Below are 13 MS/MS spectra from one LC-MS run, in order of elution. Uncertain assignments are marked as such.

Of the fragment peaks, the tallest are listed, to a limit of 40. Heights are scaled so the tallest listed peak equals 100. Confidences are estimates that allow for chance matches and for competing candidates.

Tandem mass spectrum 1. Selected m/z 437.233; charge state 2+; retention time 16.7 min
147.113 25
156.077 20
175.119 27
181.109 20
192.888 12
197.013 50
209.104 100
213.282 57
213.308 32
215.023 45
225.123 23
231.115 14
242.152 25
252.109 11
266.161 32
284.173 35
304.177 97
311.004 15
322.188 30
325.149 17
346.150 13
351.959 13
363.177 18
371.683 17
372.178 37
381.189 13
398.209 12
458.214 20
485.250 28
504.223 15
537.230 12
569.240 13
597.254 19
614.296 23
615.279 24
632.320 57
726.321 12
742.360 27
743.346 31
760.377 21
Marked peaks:
y(1) 147.113
b(2)-NH3 225.123
b(2) 242.152
y(2)-H2O 266.161
y(2) 284.173
y(6)-H2O²⁺ 371.683
y(6)-NH3²⁺ 372.178
y(3)-NH3 381.189
y(3) 398.209
y(4) 485.250
y(5) 632.320
y(6)-H2O 742.360
y(6)-NH3 743.346
y(6) 760.377
Best match: IQFSNHK (prob. 99%)
Share of listed intensity explained: 34%
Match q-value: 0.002
Protein match: Polypyrimidine tract-binding protein 1 (PTBP1, P26599)
Location: 128-134
Organism: Homo sapiens
Measured neutral mass: 872.451 Da

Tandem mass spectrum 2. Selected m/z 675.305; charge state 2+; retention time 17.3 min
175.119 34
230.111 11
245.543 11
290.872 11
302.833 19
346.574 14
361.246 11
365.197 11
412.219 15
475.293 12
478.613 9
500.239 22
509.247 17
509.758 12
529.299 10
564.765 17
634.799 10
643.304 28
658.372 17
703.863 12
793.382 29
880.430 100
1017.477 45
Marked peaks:
y(1) 175.119
y(2) 365.197
y(8)-H2O²⁺ 500.239
y(8)²⁺ 509.247
y(9)-NH3²⁺ 564.765
parent-CH4SO²⁺ 643.304
y(6) 793.382
y(7) 880.430
y(8) 1017.477
Best match: M[Oxidation]GQHSSNVQW[Trp->Kynurenin]R (prob. 90%)
Share of listed intensity explained: 63%
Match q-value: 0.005
Protein match: E3 SUMO-protein ligase RanBP2 (RANBP2, P49792)
Location: 300-310
Organism: Homo sapiens
Measured neutral mass: 1348.595 Da

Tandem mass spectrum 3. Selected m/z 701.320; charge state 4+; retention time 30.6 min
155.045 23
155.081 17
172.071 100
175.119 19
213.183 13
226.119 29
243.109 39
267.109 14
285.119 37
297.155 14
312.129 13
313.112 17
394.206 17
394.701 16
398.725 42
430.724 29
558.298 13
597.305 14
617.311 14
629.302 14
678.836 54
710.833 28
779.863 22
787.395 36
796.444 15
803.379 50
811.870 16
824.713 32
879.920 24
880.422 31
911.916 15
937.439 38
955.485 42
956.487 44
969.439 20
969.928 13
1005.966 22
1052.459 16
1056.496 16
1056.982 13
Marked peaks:
b(2)-NH3 155.045
b(2) 172.071
y(1) 175.119
PGA internal 226.119
b(3) 243.109
PGAA internal 297.155
b(4)-H2O 312.129
b(4)-NH3 313.112
y(7)-CH4SO²⁺ 398.725
y(7)²⁺ 430.724
y(11)-CH4SO²⁺ 597.305
y(5) 617.311
y(11)²⁺ 629.302
y(12)-CH4SO²⁺ 678.836
y(12)²⁺ 710.833
y(14)-CH4SO²⁺ 779.863
y(7)-CH4SO 796.444
y(14)²⁺ 811.870
y(23)³⁺ 824.713
y(16)-CH4SO²⁺ 879.920
y(16)-CH4SO²⁺ isotope 880.422
y(16)²⁺ 911.916
y(17)-CH4SO²⁺ 937.439
y(17)²⁺ 969.439
Best match: GNASPGAATHDSLSDYGPQDSRPTPM[Oxidation]R picked at isotope +1 (prob. 90%)
Share of listed intensity explained: 63%
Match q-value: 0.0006
Protein match: Transcription factor 20 (TCF20, Q9UGU0)
Location: 963-989
Organism: Homo sapiens
Measured neutral mass: 2801.251 Da (M+1 peak)

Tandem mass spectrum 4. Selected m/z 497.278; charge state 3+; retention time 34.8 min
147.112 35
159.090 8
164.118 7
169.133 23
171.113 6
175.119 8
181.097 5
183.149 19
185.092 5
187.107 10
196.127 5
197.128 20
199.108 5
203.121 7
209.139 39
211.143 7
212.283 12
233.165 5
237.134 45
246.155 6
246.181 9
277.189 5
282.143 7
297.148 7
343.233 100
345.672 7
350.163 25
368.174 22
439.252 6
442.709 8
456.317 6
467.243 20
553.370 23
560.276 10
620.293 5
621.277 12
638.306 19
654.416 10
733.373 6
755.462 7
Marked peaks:
y(1) 147.112
PV-CO internal 169.133
PT-CO internal 171.113
PT-H2O internal 181.097
PI-CO internal 183.149
PV internal 197.128
PT internal 199.108
a(2) 209.139
PI internal 211.143
b(2) 237.134
y(2) 246.181
y(5)²⁺ 277.189
b(5)-H2O²⁺ 282.143
y(3) 343.233
b(3)-H2O 350.163
b(3) 368.174
y(4) 456.317
b(4) 467.243
y(5) 553.370
b(6)-H2O 620.293
b(6)-NH3 621.277
b(6) 638.306
y(6) 654.416
y(7) 755.462
Best match: HVMVNGPTTPIPVK (prob. 99%)
Share of listed intensity explained: 80%
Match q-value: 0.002
Protein match: Pyruvate carboxylase, mitochondrial (PC, P11498)
Location: 506-519
Organism: Homo sapiens
Measured neutral mass: 1488.812 Da

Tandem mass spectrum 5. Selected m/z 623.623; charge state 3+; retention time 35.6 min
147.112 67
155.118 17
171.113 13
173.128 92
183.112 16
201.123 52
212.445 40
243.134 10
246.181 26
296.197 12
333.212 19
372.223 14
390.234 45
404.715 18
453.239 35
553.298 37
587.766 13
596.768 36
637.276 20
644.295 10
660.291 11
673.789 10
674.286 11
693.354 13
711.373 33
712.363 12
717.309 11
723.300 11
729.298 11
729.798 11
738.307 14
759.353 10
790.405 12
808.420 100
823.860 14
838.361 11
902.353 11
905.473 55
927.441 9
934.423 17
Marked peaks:
y(1) 147.112
a(2) 173.128
b(2)-H2O 183.112
b(2) 201.123
y(2) 246.181
b(3)-H2O 296.197
y(3) 333.212
y(4)-H2O 372.223
y(4) 390.234
y(8)²⁺ 404.715
y(9)²⁺ 453.239
y(5) 553.298
y(7)-H2O 693.354
y(7) 711.373
y(8)-H2O 790.405
y(8) 808.420
y(9) 905.473
Best match: LSLEGDHSTPPSAYGSVK and an aluminium ion in place of three protons (+23.958 Da), position not fixed by the fragments (prob. 90%)
Measured neutral mass: 1867.847 Da

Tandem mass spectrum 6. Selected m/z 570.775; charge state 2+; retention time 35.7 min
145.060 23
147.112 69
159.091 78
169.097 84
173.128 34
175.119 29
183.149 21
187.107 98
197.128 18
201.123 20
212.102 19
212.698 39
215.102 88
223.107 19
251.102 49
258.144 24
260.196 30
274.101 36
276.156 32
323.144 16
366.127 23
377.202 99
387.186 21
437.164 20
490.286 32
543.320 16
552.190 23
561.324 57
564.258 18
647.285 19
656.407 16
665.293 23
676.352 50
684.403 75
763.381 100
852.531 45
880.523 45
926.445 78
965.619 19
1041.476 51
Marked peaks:
y(1) 147.112
a(2) 187.107
b(2) 215.102
YS-CO internal 223.107
YS internal 251.102
y(2)-H2O 258.144
SDA internal 274.101
y(2) 276.156
DYS internal 366.127
y(3) 377.202
SDAL internal 387.186
YSDA internal 437.164
y(4) 490.286
y(5) 561.324
y(6) 676.352
y(7) 763.381
y(8) 926.445
y(9) 1041.476
Best match: VDYSDALTEK (prob. 99%)
Share of listed intensity explained: 57%
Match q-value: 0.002
Protein match: SWI/SNF-related matrix-associated actin-dependent regulator of chromatin subfamily A member 2 (SMARCA2, P51531)
Location: 1314-1323
Organism: Homo sapiens
Measured neutral mass: 1139.535 Da

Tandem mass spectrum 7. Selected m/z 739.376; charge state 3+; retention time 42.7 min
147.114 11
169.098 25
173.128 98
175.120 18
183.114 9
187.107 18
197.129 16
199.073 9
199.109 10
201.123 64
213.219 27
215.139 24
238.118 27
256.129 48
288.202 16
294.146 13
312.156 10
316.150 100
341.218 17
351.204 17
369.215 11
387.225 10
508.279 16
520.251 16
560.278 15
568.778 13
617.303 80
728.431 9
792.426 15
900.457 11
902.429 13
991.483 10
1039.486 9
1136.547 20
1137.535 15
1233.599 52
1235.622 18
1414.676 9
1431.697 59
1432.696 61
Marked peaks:
PA internal 169.098
a(2) 173.128
y(1) 175.120
b(2)-H2O 183.114
VP internal 197.129
PT internal 199.109
b(2) 201.123
PAS-H2O internal 238.118
PAS internal 256.129
y(2) 288.202
DVP internal 312.156
b(3) 316.150
PASL internal 369.215
y(8)²⁺ 520.251
y(9)²⁺ 568.778
y(10)²⁺ 617.303
y(16)²⁺ 900.457
y(7) 902.429
y(8) 1039.486
y(9) 1136.547
y(10) 1233.599
y(12)-NH3 1414.676
y(12) 1431.697
y(12) isotope 1432.696
Best match: TVDVPASLPTPPHNNQEELR picked at isotope +2 (prob. 99%)
Share of listed intensity explained: 77%
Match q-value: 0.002
Protein match: Histone-lysine N-methyltransferase 2C (KMT2C, Q8NEZ4)
Location: 3968-3987
Organism: Homo sapiens
Measured neutral mass: 2215.106 Da (M+2 peak)

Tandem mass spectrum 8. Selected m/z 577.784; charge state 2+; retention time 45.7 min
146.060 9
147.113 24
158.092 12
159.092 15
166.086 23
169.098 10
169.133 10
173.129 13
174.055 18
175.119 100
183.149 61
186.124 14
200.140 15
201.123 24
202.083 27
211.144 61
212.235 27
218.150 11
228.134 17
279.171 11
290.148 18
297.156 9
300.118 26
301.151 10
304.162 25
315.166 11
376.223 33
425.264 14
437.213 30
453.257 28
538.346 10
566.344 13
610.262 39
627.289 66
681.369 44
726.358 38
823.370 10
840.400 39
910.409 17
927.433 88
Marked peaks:
y(1)-NH3 158.092
Imm-W 159.092
IS-CO internal 173.129
y(1) 175.119
a(3) 200.140
IS internal 201.123
SN internal 202.083
b(3) 228.134
y(2) 290.148
b(4)-H2O 297.156
SNV internal 301.151
b(4) 315.166
y(3) 437.213
y(4)-NH3 610.262
y(4) 627.289
y(5) 726.358
y(6)-NH3 823.370
y(6) 840.400
y(7)-NH3 910.409
y(7) 927.433
Best match: GGISNVW[Trp->Kynurenin]FDR (prob. 90%)
Share of listed intensity explained: 56%
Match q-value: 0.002
Protein match: Lysophospholipase-like protein 1 (LYPLAL1, Q5VWZ2)
Location: 71-80
Organism: Homo sapiens
Measured neutral mass: 1153.553 Da

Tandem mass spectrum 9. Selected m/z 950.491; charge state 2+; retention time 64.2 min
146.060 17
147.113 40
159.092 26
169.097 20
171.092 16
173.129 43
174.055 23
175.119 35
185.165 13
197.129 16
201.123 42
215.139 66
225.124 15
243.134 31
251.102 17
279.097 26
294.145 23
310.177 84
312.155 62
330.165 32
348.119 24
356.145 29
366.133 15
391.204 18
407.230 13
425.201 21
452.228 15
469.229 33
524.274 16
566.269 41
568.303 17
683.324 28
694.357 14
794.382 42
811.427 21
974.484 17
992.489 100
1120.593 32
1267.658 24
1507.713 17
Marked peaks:
y(1) 147.113
Imm-W 159.092
IS-CO internal 173.129
IS internal 201.123
a(2) 215.139
b(2)-H2O 225.124
b(2) 243.134
DY-CO internal 251.102
DY internal 279.097
y(2) 310.177
b(3)-H2O 312.155
b(3) 330.165
PEE internal 356.145
y(3) 425.201
PEEL internal 469.229
y(4) 524.274
PEELVD internal 683.324
y(8)-H2O 974.484
y(8) 992.489
y(9) 1120.593
y(10) 1267.658
Best match: EISLW[Trp->Kynurenin]FKPEELVDYK (prob. 90%)
Share of listed intensity explained: 66%
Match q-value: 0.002
Protein match: Nucleoside diphosphate kinase B (NME2, P22392)
Location: 129-143
Organism: Homo sapiens
Measured neutral mass: 1898.967 Da

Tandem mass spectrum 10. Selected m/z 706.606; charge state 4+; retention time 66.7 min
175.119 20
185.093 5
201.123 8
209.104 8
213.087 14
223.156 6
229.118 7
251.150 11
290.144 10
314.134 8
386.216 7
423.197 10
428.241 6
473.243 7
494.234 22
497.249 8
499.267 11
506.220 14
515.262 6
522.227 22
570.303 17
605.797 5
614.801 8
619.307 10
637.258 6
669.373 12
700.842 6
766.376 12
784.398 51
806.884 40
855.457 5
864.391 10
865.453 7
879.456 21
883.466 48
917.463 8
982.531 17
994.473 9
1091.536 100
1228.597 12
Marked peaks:
y(1) 175.119
DP-CO internal 185.093
LS internal 201.123
HA internal 209.104
DP internal 213.087
LH-CO internal 223.156
LD internal 229.118
LH internal 251.150
y(2) 290.144
PDT internal 314.134
HAVD internal 423.197
b(4) 499.267
y(4) 506.220
PDTAH internal 522.227
b(5) 570.303
y(10)-H2O²⁺ 605.797
y(10)²⁺ 614.801
y(5) 619.307
b(6) 669.373
y(12)²⁺ 700.842
y(6) 766.376
b(7) 784.398
y(14)²⁺ 806.884
y(15)²⁺ 864.391
b(8)-H2O 865.453
y(7) 879.456
b(8) 883.466
b(9) 982.531
y(9) 1091.536
y(10) 1228.597
Best match: TFLHAVDVVLDPDTAHPDLFLSEDR picked at isotope +1 (prob. 99%)
Share of listed intensity explained: 87%
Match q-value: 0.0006
Protein match: Butyrophilin subfamily 2 member A1 (BTN2A1, Q7KYR7)
Location: 323-347
Organism: Homo sapiens
Measured neutral mass: 2822.395 Da (M+1 peak)

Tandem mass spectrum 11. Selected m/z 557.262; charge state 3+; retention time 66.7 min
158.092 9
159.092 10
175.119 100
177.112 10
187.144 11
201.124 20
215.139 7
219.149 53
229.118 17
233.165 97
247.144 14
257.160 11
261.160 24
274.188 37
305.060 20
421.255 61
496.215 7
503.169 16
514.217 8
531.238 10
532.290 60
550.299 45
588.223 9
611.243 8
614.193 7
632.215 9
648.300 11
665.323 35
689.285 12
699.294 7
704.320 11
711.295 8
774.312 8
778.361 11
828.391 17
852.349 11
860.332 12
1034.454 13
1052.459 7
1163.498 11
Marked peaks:
y(1)-NH3 158.092
y(1) 175.119
SI internal 201.124
FV-CO internal 219.149
VE internal 229.118
a(2) 233.165
FV internal 247.144
y(2)-NH3 257.160
b(2) 261.160
y(2) 274.188
y(3) 421.255
y(4)-H2O 532.290
y(4) 550.299
y(5)-NH3 648.300
y(5) 665.323
b(6)-H2O 711.295
y(6) 828.391
y(9)-H2O 1163.498
Best match: IFVEESIYDEFVR, carrying an aluminium ion in place of three protons (+23.958 Da) at an undetermined site (prob. 90%)
Protein match: Aldehyde dehydrogenase 1A1 (ALDH1A1, P00352)
Location: 309-321
Organism: Homo sapiens
Measured neutral mass: 1668.764 Da

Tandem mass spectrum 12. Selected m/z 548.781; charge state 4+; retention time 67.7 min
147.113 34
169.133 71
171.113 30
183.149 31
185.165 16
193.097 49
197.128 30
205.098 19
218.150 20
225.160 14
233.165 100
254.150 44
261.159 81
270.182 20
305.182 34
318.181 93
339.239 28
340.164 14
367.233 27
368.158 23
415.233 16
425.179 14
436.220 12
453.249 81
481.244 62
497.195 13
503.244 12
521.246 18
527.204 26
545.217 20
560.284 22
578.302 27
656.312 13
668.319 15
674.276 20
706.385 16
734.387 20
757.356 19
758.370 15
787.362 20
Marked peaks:
y(1) 147.113
PV-CO internal 169.133
GI internal 171.113
PV internal 197.128
FG internal 205.098
y(2) 218.150
a(2) 233.165
PVG internal 254.150
b(2) 261.159
VGI internal 270.182
y(3) 305.182
b(3) 318.181
PVGI internal 367.233
FGY internal 368.158
a(4) 453.249
b(4) 481.244
y(5)-H2O 527.204
y(5) 545.217
b(5)-H2O 560.284
b(5) 578.302
y(6)-H2O 674.276
b(7) 734.387
y(15)²⁺ 758.370
y(7)-H2O 787.362
Best match: IFGYPVGIVGNNGVLFSESAK with an aluminium ion in place of three protons (+23.958 Da) (unlocalised) (prob. 90%)
Protein match: Methylcrotonoyl-CoA carboxylase beta chain, mitochondrial (MCCC2, Q9HCC0)
Location: 362-382
Organism: Homo sapiens
Measured neutral mass: 2191.095 Da

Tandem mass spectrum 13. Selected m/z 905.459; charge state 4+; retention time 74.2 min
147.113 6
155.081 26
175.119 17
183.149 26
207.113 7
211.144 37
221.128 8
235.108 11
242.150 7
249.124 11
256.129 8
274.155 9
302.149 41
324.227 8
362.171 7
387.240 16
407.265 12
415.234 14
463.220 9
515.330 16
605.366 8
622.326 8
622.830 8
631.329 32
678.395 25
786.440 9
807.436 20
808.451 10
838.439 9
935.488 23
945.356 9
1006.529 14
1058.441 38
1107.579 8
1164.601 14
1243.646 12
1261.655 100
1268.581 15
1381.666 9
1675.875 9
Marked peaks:
y(1) 175.119
TPG internal 256.129
y(11)-H2O²⁺ 622.326
y(11)-H2O²⁺ isotope 622.830
y(11)²⁺ 631.329
y(15)²⁺ 838.439
y(9) 1107.579
y(10) 1164.601
y(11)-H2O 1243.646
y(11) 1261.655
y(15) 1675.875
Best match: SLFVGHM[Oxidation]DYKYLRWQVVDTPGILDHPLEDR picked at isotope +3 (prob. 55%) or none of these (prob. 45%)
Measured neutral mass: 3617.807 Da (M+3 peak)

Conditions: The specimen is from Homo sapiens. Conditions of this sample: strain: A549; material: cells; extract: streptavidin pull-down of biotinylated proteins. Cleavage enzyme: trypsin. Which instrument and fragmentation? Q Exactive HF and HCD.